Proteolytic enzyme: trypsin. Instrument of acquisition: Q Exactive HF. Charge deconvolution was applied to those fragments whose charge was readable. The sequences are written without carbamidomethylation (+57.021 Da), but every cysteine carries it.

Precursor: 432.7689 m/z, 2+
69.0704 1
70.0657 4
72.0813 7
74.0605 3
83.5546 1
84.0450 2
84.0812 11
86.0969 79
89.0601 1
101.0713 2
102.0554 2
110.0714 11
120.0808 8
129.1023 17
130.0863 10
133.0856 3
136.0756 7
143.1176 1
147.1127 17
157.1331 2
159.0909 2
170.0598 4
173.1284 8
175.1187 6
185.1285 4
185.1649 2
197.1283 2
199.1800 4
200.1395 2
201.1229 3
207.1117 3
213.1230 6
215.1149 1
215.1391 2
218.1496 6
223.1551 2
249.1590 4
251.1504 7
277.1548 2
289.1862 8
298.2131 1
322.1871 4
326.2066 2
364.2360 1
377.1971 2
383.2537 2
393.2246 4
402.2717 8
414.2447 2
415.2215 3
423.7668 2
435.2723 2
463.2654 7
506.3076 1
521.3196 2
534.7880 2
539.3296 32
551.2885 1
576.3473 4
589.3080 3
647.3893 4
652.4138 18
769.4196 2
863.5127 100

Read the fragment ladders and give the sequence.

Neutral mass 863.523 Da (precursor m/z 432.7689, 2+).

y fragments, read from the C-terminus, starting with one water and one proton (19.018):
y1 147.1127: +128.0949 = K
y2 218.1496: +71.0369 = A
y3 289.1862: +71.0366 = A
y4 402.2717: +113.0855 = L/I
y5 539.3296: +137.0579 = H
y6 652.4138: +113.0842 = L/I
Beyond the last y ion, up to the whole peptide (MH+): 212.12 = residues not identified by this step

Start at 1.007 (a proton) and follow the b series from the N-terminus:
b(n) 213.1230: +212.1157 = residues not identified by this step
b(n) 326.2066: +113.0836 = L/I
b(n) 463.2654: +137.0588 = H
b(n) 576.3473: +113.0819 = L/I
b(n) 647.3893: +71.0420 = A
MH+ - H2O - last b ion: 199.13 = a gap that fits A + K (order open)

So far the sequence reads [212.1157]LHLAAK, with masses in place of the unread parts. Any L could be I.

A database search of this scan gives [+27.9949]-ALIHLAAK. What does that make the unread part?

212.1157 Da is [+27.9949]-AL, whose residues add up to 212.116.
The peptide's calculated mass is 863.523 Da.

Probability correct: 85%
What each peak is: 147.1127 (y1), 218.1496 (y2), 289.1862 (y3), 402.2717 (y4), 539.3296 (y5), 652.4138 (y6), 383.2537 (y7^2), 213.1230 (b2), 326.2066 (b3), 463.2654 (b4), 576.3473 (b5), 647.3893 (b6), 129.1023 (y1-18), 130.0863 (y1-17), 200.1395 (y2-18), 201.1229 (y2-17), 185.1285 (a2), 298.2131 (a3), 435.2723 (a4), 423.7668 (prec-18^2), 223.1551 (internal IH-28), 251.1504 (internal IH), 322.1871 (internal HLA), 364.2360 (internal LIH), 393.2246 (internal HLAA), 84.0812 (Imm-K-17), 86.0969 (Imm-L/I), 110.0714 (Imm-H)